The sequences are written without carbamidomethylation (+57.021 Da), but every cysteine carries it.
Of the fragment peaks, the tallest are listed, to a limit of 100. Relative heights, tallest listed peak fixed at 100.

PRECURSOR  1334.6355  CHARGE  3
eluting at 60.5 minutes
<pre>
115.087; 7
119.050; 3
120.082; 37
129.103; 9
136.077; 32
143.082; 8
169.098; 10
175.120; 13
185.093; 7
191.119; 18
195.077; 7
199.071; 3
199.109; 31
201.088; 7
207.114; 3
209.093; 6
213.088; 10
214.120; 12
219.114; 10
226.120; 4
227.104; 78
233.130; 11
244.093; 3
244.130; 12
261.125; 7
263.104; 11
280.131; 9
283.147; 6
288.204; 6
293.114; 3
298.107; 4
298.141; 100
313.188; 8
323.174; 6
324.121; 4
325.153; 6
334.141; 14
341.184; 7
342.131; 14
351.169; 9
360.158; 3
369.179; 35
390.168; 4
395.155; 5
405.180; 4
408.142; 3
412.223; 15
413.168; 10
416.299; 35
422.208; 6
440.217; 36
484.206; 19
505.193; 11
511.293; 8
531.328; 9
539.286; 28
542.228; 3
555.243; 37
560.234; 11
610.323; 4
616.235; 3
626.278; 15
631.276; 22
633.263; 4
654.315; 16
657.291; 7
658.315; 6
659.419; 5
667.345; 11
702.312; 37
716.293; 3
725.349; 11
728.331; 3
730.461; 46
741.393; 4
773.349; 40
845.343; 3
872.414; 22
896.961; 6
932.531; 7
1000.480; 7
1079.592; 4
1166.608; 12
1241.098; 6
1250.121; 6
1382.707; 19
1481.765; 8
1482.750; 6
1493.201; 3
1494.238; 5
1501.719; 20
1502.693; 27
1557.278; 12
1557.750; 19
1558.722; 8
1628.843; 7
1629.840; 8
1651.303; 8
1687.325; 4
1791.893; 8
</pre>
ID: AFDPEAAAVQPYQDQ[Deamidated]TYQSVYFVSESFSDAKDKLR [low, 50%] or AFDPEAAAVQPYQDQTYQ[Deamidated]SVYFVSESFSDAKDKLR [low, 45%] or AFDPEAAAVQPYQ[Deamidated]DQTYQSVYFVSESFSDAKDKLR [very low, 5%]
The peaks do not settle the modification site.
Protein: Tyrosine 3-monooxygenase (TH, P07101) | Protein positions: 442-476 | Neutral mass: 4000.885 Da
Peak labels, taking the likeliest candidate:
  120.082 imm. F
  136.077 imm. Y
  175.120 y1
  191.119 a2
  214.120 AAA internal
  219.114 b2
  280.131 PEA-H2O internal
  288.204 y2
  298.141 PEA internal
  313.188 AAAV internal
  324.121 DPE-H2O internal
  334.141 b3
  342.131 DPE internal
  360.158 FDP internal
  369.179 PEAA internal
  413.168 DPEA internal
  416.299 y3
  440.217 PEAAA internal
  531.328 y4
  539.286 PEAAAV internal
  542.228 b5-H2O
  560.234 b5
  631.276 b6
  659.419 y5
  702.312 b7
  730.461 y6
  741.393 y13 2+
  773.349 b8
  872.414 b9
  932.531 y8
  1000.480 b10
  1079.592 y9
  1166.608 y10
  1241.098 y21-H2O 2+
  1250.121 y21 2+
  1382.707 y12
  1481.765 y13
  1493.201 y25-NH3 2+
  1501.719 y25 2+
  1628.843 y14
  1629.840 y14 isotope
  1791.893 y15

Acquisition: Sample from Homo sapiens. The peptides come from proteins digested with trypsin. The spectra were recorded with HCD fragmentation.